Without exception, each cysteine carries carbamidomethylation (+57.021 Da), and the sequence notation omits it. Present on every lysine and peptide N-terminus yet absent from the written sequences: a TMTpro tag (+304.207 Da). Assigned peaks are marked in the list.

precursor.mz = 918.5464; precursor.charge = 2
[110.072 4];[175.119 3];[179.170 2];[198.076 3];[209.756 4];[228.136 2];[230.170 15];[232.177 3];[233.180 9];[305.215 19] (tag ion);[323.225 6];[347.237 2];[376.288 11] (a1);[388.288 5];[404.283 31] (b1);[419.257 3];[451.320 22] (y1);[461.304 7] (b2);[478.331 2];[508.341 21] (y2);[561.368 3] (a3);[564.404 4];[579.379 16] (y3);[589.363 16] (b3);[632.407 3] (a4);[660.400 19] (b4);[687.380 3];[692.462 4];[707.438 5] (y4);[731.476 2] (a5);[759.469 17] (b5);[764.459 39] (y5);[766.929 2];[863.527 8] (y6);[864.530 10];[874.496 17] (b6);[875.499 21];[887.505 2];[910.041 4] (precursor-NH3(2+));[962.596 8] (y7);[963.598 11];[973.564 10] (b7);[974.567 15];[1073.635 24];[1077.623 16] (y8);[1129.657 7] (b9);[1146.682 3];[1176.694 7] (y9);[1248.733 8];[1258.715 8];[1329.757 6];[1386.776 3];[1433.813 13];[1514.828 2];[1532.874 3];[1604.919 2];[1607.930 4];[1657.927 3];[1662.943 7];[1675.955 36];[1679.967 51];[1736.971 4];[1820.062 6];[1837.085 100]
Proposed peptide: VGQAVDVVGQAGK [99%]
Formula: C68[13C]14H140N18[15N]4O24 | Monoisotopic mass: 1835.0762 Da | Intensity explained: 43% | Protein match: 26S proteasome non-ATPase regulatory subunit 2 (PSMD2, A0A9F2R136) | Residues: 789-801 | Taxon: Python bivittatus | Neutral mass: 1835.078 Da

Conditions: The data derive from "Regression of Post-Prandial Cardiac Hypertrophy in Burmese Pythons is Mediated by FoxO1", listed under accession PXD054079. Species sampled: Python bivittatus. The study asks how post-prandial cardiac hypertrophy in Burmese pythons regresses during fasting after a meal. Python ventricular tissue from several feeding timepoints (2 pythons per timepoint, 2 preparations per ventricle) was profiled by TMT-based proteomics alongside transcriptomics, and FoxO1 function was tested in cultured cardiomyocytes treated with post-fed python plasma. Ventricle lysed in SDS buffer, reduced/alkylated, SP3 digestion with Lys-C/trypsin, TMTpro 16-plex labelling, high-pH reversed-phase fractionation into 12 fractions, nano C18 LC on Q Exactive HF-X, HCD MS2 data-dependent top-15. Conditions of this sample: material: heart ventricle tissue; mixed: pooled feeding timepoints (TMT multiplex). Proteins were digested with trypsin. MS used: Q Exactive HF-X. Fragment peaks have been charge-reduced to 1+ wherever their charge could be determined.